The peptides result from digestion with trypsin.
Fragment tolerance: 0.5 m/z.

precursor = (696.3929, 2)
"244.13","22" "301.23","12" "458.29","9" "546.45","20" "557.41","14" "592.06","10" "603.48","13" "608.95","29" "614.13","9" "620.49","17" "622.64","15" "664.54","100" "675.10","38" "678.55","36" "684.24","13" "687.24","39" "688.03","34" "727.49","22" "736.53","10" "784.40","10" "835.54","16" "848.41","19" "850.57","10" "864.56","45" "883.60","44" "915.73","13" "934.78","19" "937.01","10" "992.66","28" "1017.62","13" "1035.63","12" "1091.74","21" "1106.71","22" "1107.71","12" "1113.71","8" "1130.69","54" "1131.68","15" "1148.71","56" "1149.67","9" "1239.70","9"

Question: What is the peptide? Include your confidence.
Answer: WNVQHAVVTIPK 99%

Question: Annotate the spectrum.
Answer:
244.13: y2
301.23: b2
458.29: y4
546.45: y10^2
557.41: y5
603.48: y11^2
687.24: p-H2O^2
727.49: y7
736.53: b6
835.54: b7
864.56: y8
992.66: y9
1017.62: b9-H2O
1035.63: b9
1091.74: y10
1130.69: b10-H2O
1148.71: b10
1149.67: b10 iso1

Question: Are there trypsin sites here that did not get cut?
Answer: No.